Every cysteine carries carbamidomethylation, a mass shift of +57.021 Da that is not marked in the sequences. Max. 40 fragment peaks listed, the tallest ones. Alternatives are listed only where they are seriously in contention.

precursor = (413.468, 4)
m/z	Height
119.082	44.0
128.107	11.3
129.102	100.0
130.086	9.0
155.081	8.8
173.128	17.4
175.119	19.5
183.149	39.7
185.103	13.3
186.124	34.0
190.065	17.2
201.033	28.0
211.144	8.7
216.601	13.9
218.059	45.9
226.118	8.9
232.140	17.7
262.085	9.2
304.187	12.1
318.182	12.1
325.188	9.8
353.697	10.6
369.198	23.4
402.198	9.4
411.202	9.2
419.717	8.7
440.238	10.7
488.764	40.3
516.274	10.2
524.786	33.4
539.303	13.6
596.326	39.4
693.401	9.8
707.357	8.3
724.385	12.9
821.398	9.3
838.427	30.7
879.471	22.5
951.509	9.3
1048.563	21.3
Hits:
* GCVTGKPINQGGIHGR (confident)
Share of listed intensity explained: 54%; From protein: Glutamate dehydrogenase (A0A068Y8H1); Organism: Echinococcus multilocularis; Precursor neutral mass: 1649.843 Da; Residues whose order the peaks leave open: G1-C2, V3-K6, G12-I13
Marked peaks: 218.059 is b2, 183.149 is int. PI-CO, 596.326 is y6, 186.124 is int. GK, 524.786 is y10^2, 838.427 is y8, 369.198 is y3, 1048.563 is y10, 175.119 is y1, 232.140 is y2, 190.065 is a2, 539.303 is y5, 185.103 is y3^2, 724.385 is y7, 516.274 is y10-NH3^2, 325.188 is int. PIN, 951.509 is y9, 821.398 is y8-NH3, 411.202 is y8-NH3^2, 211.144 is int. PI, 419.717 is y8^2, 707.357 is y7-NH3

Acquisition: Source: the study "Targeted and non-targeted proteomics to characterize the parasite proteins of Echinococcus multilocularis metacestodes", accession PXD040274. This sample is of Echinococcus multilocularis origin. The sample: material: metacestode vesicle tissue; method: nanoLC C18, Q Exactive, data-dependent label-free. Digestion: trypsin. Frag. method: HCD.